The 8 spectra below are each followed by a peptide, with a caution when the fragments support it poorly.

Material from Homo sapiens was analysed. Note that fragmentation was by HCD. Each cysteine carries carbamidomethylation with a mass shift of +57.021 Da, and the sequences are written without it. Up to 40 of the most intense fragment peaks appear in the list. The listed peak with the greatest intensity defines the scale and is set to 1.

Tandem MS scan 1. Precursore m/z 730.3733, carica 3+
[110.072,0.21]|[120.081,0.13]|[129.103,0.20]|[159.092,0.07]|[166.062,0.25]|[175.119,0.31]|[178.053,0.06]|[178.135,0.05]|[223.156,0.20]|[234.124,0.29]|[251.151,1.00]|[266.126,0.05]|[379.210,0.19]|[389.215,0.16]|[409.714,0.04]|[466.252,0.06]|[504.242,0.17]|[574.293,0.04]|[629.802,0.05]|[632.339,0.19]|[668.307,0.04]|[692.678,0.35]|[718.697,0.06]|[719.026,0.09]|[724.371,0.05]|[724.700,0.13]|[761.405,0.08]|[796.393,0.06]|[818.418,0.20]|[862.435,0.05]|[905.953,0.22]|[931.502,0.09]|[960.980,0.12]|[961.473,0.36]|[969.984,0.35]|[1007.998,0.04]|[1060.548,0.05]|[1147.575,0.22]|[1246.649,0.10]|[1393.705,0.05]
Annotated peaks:
  175.119 y(1)
  389.215 y(3)
  504.242 y(4)
  632.339 y(5)
  818.418 y(6)
  409.714 y(6)^2+
  931.502 y(7)
  466.252 y(7)^2+
  1060.548 y(8)
  1147.575 y(9)
  574.293 y(9)^2+
  1246.649 y(10)
  1393.705 y(11)
  761.405 y(12)^2+
  862.435 y(14)^2+
  905.953 y(15)^2+
  969.984 y(16)^2+
  692.678 y(17)^3+
  251.151 b(2)
  379.210 b(3)
  668.307 b(6)
  796.393 b(7)
  629.802 b(11)^2+
  1007.998 b(17)^2+
  960.980 y(16)-18^2+
  961.473 y(16)-17^2+
  223.156 a(2)
  724.371 p-18^3+
  724.700 p-17^3+
  266.126 HQ internal
  110.072 imm H
  120.081 imm F
  159.092 imm W
Interpretation: LHQSSDKFVSELWKDVDR
Match confidence: secure, 99%

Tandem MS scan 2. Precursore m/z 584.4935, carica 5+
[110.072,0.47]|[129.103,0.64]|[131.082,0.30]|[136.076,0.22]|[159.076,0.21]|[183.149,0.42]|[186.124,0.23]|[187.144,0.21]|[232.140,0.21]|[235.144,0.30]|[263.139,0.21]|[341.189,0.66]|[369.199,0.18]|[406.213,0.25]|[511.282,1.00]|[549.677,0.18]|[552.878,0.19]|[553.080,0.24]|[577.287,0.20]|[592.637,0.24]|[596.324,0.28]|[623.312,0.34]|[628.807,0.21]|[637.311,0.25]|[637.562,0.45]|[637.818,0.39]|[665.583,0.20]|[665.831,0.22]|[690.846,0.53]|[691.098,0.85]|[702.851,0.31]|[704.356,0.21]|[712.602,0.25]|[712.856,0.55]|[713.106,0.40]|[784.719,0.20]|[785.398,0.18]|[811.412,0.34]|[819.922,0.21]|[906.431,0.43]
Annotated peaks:
  232.140 y(2)
  369.199 y(3)
  596.324 y(6)
  811.412 y(8)
  406.213 y(8)^2+
  511.282 y(10)^2+
  341.189 y(10)^3+
  784.719 y(22)^3+
  552.878 y(26)^5+
  159.076 b(2)
  131.082 a(2)
  110.072 imm H
  136.076 imm Y
  553.080 y(26)^5+ isotope
Interpretation: ASTIGHYDIN(+0.98)AHACVTGKPISQGGIHGR
Match confidence: probable, 85%
Other contenders: something unlisted, outside chance, 15%

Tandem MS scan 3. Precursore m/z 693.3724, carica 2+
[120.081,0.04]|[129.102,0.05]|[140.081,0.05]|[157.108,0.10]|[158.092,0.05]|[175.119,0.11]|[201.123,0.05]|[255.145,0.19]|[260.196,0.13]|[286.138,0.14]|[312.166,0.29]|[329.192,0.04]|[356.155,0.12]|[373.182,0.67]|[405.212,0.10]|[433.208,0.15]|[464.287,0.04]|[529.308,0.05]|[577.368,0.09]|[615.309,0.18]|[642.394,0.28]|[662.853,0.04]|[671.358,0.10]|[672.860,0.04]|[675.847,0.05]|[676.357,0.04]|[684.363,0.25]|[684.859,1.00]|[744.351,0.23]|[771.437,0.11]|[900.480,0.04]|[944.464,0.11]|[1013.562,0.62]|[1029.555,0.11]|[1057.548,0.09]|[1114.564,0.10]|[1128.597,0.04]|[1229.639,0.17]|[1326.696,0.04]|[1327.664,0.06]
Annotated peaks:
  175.119 y(1)
  329.192 y(3)
  529.308 y(5)
  642.394 y(6)
  771.437 y(7)
  900.480 y(8)
  1013.562 y(9)
  1128.597 y(10)
  1229.639 y(11)
  373.182 b(3)
  615.309 b(5)
  744.351 b(6)
  944.464 b(8)
  1057.548 b(9)
  1114.564 b(10)
  157.108 y(1)-18
  158.092 y(1)-17
  255.145 y(2)-17
  312.166 y(3)-17
  356.155 b(3)-17
  1029.555 a(9)
  684.363 p-18^2+
  684.859 p-17^2+
  201.123 LS internal
Interpretation: RTDLEELSLGPR
Match confidence: secure, 99%

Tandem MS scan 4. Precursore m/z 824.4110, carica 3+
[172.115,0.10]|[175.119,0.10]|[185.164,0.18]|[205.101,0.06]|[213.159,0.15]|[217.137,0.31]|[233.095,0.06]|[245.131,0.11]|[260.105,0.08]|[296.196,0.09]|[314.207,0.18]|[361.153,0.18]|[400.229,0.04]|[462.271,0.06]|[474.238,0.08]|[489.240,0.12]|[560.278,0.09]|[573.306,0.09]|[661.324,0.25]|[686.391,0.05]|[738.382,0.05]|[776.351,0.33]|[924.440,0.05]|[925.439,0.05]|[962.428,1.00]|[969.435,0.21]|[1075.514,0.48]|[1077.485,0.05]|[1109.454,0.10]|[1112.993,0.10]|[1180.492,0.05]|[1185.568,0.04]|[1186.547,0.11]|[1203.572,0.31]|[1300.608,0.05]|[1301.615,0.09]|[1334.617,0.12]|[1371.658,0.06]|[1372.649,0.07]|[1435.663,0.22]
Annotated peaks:
  175.119 y(1)
  489.240 y(4)
  560.278 y(5)
  661.324 y(6)
  776.351 y(7)
  962.428 y(8)
  1075.514 y(9)
  1203.572 y(10)
  1185.568 y(10)-18
  1186.547 y(10)-17
Interpretation: (+42.01)-NGSSGKAFKVHLQLWDTAGQER
Match confidence: favoured, 65%
Other contenders: TVPCGNELHKFLIWDTAGQER, outside chance, 25%
The evidence is split between these peptides.

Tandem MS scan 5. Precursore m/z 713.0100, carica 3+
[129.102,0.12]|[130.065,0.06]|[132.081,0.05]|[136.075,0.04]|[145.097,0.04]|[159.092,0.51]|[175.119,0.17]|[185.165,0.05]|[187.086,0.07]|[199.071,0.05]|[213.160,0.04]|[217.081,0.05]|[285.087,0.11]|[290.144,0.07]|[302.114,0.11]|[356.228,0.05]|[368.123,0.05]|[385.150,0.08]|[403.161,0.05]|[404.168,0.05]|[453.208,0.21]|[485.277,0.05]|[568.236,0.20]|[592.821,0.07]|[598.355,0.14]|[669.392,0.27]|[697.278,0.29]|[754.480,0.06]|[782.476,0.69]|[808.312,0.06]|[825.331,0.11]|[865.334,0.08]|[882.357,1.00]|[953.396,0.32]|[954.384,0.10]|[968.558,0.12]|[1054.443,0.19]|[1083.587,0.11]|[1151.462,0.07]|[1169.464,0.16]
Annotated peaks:
  175.119 y(1)
  290.144 y(2)
  453.208 y(3)
  568.236 y(4)
  697.278 y(5)
  825.331 y(6)
  882.357 y(7)
  953.396 y(8)
  1054.443 y(9)
  1169.464 y(10)
  356.228 b(3)
  598.355 b(5)
  669.392 b(6)
  782.476 b(7)
  968.558 b(8)
  1083.587 b(9)
  592.821 b(10)^2+
  808.312 y(6)-17
  404.168 y(6)-18^2+
  865.334 y(7)-17
  1151.462 y(10)-18
  754.480 a(7)
  199.071 DT-18 internal
  217.081 DT internal
  302.114 WD internal
  385.150 WDT-18 internal
  403.161 WDT internal
  136.075 imm Y
  159.092 imm W
Interpretation: KQVELALWDTAGQEDYDR
Match confidence: secure, 99%

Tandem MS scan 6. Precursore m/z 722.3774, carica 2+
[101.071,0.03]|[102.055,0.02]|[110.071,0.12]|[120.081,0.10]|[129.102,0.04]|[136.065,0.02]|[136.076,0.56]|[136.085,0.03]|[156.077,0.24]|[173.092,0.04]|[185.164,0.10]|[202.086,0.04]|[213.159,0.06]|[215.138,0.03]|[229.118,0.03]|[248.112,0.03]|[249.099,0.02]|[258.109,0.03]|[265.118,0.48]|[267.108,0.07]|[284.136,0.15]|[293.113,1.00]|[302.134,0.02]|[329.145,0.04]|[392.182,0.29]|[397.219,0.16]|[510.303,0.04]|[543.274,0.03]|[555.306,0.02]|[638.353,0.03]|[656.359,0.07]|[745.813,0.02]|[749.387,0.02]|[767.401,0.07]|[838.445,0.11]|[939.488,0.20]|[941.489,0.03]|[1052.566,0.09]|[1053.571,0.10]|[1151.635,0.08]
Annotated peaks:
  156.077 y(1)
  284.136 y(2)
  397.219 y(3)
  510.303 y(4)
  638.353 y(5)
  767.401 y(6)
  838.445 y(7)
  939.488 y(8)
  1052.566 y(9)
  1151.635 y(10)
  293.113 b(2)
  392.182 b(3)
  267.108 y(2)-17
  749.387 y(6)-18
  265.118 a(2)
  173.092 TA internal
  185.164 VL-28 internal
  213.159 VL internal
  215.138 LT internal
  229.118 EV internal
  258.109 EQ internal
  302.134 TAE internal
  329.145 AEQ internal
  101.071 imm Q
  102.055 imm E
  110.071 imm H
  136.076 imm Y
  1053.571 y(9) isotope
Interpretation: YEVLTAEQILQH
Match confidence: secure, 99%

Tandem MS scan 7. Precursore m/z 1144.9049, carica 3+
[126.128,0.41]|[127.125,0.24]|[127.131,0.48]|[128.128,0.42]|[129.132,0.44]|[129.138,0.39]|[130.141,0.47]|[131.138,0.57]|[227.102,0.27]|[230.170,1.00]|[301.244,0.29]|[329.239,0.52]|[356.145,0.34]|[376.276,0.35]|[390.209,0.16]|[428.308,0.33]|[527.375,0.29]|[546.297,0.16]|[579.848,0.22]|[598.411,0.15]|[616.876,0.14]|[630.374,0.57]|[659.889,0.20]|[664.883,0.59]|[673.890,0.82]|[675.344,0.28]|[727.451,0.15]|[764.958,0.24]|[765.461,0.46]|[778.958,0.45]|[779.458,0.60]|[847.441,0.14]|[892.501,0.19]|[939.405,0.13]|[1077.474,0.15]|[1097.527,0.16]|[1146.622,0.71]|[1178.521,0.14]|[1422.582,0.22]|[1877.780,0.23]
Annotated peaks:
  390.209 y(3)
  546.297 y(5)
  675.344 y(6)
  1077.474 y(10)
  1178.521 y(11)
  1422.582 y(13)
  579.848 b(10)^2+
  630.374 b(11)^2+
  673.890 b(12)^2+
  778.958 b(14)^2+
  664.883 b(12)-18^2+
  356.145 PEE internal
  779.458 b(14)^2+ isotope
Interpretation: KALKVLDNYLTSPLPEEVDETSAEDEGVSQR
Match confidence: probable, 90%

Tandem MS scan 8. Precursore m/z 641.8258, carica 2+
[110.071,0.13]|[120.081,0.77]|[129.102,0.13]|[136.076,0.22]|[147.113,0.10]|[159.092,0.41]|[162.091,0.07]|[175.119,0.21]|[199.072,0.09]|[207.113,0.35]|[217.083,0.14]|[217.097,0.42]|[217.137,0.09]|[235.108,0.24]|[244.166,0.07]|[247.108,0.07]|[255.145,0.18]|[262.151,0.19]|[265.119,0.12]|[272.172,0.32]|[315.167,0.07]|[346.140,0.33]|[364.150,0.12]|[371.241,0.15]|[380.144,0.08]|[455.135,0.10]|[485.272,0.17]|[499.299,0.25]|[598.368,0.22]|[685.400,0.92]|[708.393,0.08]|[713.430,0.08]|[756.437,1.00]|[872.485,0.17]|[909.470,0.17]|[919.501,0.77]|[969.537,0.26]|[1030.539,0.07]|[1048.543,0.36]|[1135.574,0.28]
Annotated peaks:
  175.119 y(1)
  272.172 y(2)
  371.241 y(3)
  499.299 y(4)
  598.368 y(5)
  685.400 y(6)
  756.437 y(7)
  919.501 y(8)
  1048.543 y(9)
  1135.574 y(10)
  235.108 b(2)
  364.150 b(3)
  255.145 y(2)-17
  1030.539 y(9)-18
  217.097 b(2)-18
  346.140 b(3)-18
  207.113 a(2)
  199.072 SE-18 internal
  217.083 SE internal
  315.167 SVQ internal
  380.144 SEY internal
  120.081 imm F
  136.076 imm Y
Interpretation: FSEYASVQVPR
Match confidence: secure, 99%